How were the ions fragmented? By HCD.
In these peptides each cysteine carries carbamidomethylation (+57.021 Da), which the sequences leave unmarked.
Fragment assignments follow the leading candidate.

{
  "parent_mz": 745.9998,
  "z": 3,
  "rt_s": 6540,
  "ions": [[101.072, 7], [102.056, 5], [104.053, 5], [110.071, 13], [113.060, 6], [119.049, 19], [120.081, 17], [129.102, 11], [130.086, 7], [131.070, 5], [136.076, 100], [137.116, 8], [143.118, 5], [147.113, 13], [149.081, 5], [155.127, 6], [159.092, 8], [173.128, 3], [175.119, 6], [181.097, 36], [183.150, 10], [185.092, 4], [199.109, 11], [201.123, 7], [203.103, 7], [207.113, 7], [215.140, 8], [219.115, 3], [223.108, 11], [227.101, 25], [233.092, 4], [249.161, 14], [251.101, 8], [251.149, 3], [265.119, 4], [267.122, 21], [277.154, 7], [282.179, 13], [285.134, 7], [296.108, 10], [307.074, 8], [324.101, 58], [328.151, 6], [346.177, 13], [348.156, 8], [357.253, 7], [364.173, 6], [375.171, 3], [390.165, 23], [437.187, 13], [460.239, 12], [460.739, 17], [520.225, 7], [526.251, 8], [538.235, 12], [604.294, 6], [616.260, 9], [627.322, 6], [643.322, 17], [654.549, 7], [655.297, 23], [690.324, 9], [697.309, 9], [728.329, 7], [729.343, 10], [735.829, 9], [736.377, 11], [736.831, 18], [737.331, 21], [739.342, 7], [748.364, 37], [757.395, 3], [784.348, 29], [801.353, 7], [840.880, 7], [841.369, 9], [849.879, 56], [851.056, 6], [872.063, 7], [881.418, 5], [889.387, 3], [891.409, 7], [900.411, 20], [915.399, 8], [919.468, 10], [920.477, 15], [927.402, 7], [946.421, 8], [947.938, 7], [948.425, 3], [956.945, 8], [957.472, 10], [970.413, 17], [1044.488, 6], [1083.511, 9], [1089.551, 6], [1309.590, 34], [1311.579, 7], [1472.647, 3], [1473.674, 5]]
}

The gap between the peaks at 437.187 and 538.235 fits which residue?
A gap of 101.048 fits threonine (T), residue mass 101.048.

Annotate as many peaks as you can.
364.173 y_3, 616.260 y_5, 784.348 y_7, 970.413 y_9, 1309.590 y_12, 655.297 y_12++, 1472.647 y_13, 736.831 y_13++, 801.353 y_14++, 849.879 y_15++, 900.411 y_16++, 956.945 y_17++, 324.101 b_2, 437.187 b_3, 538.235 b_4, 927.402 b_7, 840.880 y_15-H2O++, 841.369 y_15-NH3++, 947.938 y_17-H2O++, 948.425 y_17-NH3++, 520.225 b_4-H2O, 296.108 a_2, 181.097 internal TP-H2O, 199.109 internal TP, 215.140 internal LT, 227.101 internal PE, 328.151 internal TPE, 375.171 internal CLT, 390.165 internal PEY, 526.251 internal PELGE, 729.343 internal PEYPEL, 102.056 E immonium, 110.071 H immonium, 136.076 Y immonium, 737.331 y_13++ iso1

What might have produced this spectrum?
YCLTPEYPELGEPAHN[Deamidated]HHA (prob. 98%)

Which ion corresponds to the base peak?
What appears at m/z 136.076 is Y immonium, namely the immonium ion of tyrosine.

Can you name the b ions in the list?
b2, b3, b4 and b7.

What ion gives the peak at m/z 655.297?
The peak at m/z 655.297 belongs to y_12++, i.e. the last 12 residues (PELGEPAHNHHA), charge 2+.

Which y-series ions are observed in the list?
y3, y5, y7, y9, y12, y13, y14, y15, y16 and y17.